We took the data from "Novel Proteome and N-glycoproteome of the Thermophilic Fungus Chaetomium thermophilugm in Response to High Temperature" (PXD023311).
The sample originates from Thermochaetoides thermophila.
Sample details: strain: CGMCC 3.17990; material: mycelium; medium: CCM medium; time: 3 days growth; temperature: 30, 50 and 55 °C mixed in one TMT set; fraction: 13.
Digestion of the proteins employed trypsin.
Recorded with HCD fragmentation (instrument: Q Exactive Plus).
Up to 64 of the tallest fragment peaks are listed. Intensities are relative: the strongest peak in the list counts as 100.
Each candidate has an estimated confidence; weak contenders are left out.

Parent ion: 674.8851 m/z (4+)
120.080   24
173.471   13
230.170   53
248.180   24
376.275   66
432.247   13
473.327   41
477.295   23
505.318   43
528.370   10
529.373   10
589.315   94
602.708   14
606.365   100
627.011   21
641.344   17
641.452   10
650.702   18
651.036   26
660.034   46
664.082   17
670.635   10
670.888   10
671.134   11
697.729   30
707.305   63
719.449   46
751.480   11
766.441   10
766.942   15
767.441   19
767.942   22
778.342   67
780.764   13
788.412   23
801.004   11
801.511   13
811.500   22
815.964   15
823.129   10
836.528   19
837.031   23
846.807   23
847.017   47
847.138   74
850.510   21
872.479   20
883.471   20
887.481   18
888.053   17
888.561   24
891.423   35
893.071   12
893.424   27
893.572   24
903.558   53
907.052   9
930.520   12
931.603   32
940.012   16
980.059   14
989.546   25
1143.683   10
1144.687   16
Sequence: [+229.1629]-AMC[+57.0215]DAILAVK[+229.1629]PDLVITEK[+229.1629] and a sodium ion in place of a proton (+21.982 Da), position not fixed by the fragments
Match confidence: probable
Taxon: Chaetomium thermophilum
Annotated peaks: 230.170 (tag ion), 376.275 (y(1)+), 432.247 (b(2)+), 505.318 (y(2)+), 528.370 (AVK[+229.1629] internal), 602.708 (y(12)+++), 606.365 (y(3)+), 641.452 (LAVK[+229.1629] internal), 664.082 (y(14)+++), 670.635 (precursor-NH3++++), 670.888 (precursor-NH3++++ iso1), 671.134 (precursor-NH3++++ iso2), 707.305 (b(4)+), 719.449 (y(4)+), 766.441 (b(10)++), 766.942 (b(10)++ iso1), 767.441 (b(10)++ iso2), 767.942 (b(10)++ iso3), 778.342 (b(5)+), 811.500 (y(10)++), 847.017 (y(11)++), 883.471 (b(12)++), 891.423 (b(6)+), 903.558 (y(12)++), 931.603 (y(6)+), 940.012 (b(13)++), 989.546 (b(14)++)